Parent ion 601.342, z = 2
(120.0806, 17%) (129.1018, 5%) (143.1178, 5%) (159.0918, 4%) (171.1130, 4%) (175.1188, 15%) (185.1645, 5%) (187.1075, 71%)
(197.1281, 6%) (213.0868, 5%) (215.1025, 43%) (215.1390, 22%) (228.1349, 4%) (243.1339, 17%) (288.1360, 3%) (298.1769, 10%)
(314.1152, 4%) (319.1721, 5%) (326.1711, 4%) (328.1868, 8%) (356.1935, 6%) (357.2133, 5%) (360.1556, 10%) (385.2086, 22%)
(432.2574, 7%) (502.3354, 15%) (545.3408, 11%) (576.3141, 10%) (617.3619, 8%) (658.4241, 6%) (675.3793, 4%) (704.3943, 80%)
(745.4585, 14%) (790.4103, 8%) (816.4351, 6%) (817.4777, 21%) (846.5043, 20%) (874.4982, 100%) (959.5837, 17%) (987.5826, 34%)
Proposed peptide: DVLGISDTLIR
P(correct): 99%
Mods: none; Formula: C52H92N14O18; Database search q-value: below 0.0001; Source protein: Cystathionine gamma-lyase (CTH, P32929); Location: 365-375; Taxon: Homo sapiens; Observed mass: 1200.669 Da; Order not fixed by the main ion series: D1-V2, T8-I10
Marked peaks:
(120.0806, 17%) [?] (129.1018, 5%) [?] (143.1178, 5%) [internal-LG-CO] (159.0918, 4%) [?] (171.1130, 4%) [internal-LG] (175.1188, 15%) [y1] (185.1645, 5%) [?] (187.1075, 71%) [a2]
(197.1281, 6%) [internal-TL-H2O] (213.0868, 5%) [?] (215.1025, 43%) [b2] (215.1390, 22%) [internal-TL] (228.1349, 4%) [?] (243.1339, 17%) [?] (288.1360, 3%) [?] (298.1769, 10%) [?]
(314.1152, 4%) [?] (319.1721, 5%) [?] (326.1711, 4%) [?] (328.1868, 8%) [b3] (356.1935, 6%) [?] (357.2133, 5%) [a4] (360.1556, 10%) [?] (385.2086, 22%) [b4]
(432.2574, 7%) [?] (502.3354, 15%) [y4] (545.3408, 11%) [?] (576.3141, 10%) [?] (617.3619, 8%) [y5] (658.4241, 6%) [?] (675.3793, 4%) [?] (704.3943, 80%) [y6]
(745.4585, 14%) [?] (790.4103, 8%) [?] (816.4351, 6%) [?] (817.4777, 21%) [y7] (846.5043, 20%) [?] (874.4982, 100%) [y8] (959.5837, 17%) [?] (987.5826, 34%) [y9]

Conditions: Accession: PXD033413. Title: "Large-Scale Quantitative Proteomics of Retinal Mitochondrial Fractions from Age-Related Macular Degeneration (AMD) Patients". The biological material was derived from Homo sapiens. Proteins were cut into peptides with trypsin. Recorded on Orbitrap Fusion Lumos.